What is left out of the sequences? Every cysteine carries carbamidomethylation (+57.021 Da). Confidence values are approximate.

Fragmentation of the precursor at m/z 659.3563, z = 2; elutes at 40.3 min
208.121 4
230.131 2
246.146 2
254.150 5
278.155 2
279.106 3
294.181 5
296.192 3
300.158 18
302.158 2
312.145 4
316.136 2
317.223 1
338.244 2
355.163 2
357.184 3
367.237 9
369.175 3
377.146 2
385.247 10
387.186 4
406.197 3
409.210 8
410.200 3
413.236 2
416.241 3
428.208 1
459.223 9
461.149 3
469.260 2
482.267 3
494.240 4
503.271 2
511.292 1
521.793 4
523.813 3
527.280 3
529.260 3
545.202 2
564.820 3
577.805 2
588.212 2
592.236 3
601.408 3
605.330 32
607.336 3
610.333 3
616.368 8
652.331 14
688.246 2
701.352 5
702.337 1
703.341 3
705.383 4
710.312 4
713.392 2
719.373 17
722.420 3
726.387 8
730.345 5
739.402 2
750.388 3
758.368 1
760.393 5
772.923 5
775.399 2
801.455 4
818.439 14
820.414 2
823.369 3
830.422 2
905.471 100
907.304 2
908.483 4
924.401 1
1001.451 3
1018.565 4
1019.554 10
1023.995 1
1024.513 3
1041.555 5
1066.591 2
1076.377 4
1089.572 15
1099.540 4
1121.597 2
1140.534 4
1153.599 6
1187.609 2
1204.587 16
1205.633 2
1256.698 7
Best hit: IDAISVNPVDFK
Probability correct: 99%
Competing matches: none close
Modifications: none
Precursor mass error: +0.3 ppm
From protein: Zinc-type alcohol dehydrogenase-like protein (SAMN05444388_104276, A0A1M5MR48)
Location: 48-59
Residues the ladder does not order: I1-A3, P8-V9, F11-K12
Peak labels:
y8: 905.47
y5: 605.33
b3: 300.16
y6: 719.37
y7: 818.44
a4: 385.25
internal PVDF: 459.22
y3: 409.21
b11-H2O: 1153.60
y2: 294.18
y6-H2O: 701.35
internal DAIS: 387.19
y9: 1018.57
b10: 1024.51
b5-H2O: 482.27
y11-NH3: 1187.61
b4: 413.24
b7: 713.39
y6-NH3: 702.34

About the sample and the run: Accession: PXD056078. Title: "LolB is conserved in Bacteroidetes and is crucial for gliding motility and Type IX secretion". The sample material stems from Flavobacterium johnsoniae. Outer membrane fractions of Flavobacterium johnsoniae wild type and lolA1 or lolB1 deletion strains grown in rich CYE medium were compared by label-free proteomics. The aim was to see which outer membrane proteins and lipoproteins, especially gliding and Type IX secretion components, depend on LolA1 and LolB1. Digestion: trypsin. Run on timsTOF Pro.